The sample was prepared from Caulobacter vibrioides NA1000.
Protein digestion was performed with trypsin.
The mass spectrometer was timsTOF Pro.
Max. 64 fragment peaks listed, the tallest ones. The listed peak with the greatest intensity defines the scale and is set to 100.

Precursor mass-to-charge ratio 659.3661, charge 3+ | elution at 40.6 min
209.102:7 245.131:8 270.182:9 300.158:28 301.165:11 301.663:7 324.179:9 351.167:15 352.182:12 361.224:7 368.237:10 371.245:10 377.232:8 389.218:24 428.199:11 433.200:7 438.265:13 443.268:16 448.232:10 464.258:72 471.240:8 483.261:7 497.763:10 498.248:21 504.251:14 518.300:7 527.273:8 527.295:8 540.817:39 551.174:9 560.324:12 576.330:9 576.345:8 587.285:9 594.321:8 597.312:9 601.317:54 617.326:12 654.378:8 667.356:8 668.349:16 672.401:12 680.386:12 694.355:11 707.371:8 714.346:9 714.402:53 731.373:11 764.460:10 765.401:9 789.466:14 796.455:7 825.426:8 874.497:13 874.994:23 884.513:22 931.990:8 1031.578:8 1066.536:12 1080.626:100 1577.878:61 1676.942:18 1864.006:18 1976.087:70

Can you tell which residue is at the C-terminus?
R (arginine).

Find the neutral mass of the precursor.
Subtract 1.00728 from the m/z and multiply the result by 3: 1975.076 Da.

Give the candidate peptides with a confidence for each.
LDAVFAAHAPVAVLHFAAR
Confidence: 99%

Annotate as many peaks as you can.
209.102 AH internal
270.182 VAV internal
300.158 b3
301.165 y5++
389.218 AVFA internal
464.258 y4
540.817 y10++
576.345 y11++
601.317 y5
617.326 b6
680.386 y13++
714.402 y6
796.455 y7-NH3
825.426 b8
874.497 y17++
874.994 y17++ iso1
884.513 y8
931.990 y18++
1080.626 y10
1577.878 y15
1676.942 y16
1976.087 precursor

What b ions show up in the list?
b3, b6 and b8.

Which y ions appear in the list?
y4, y5, y6, y8, y10, y11, y13, y15, y16, y17 and y18.

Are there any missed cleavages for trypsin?
None present.

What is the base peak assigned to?
That peak, m/z 1080.626, is y10: the last 10 residues (PVAVLHFAAR), charge 1+.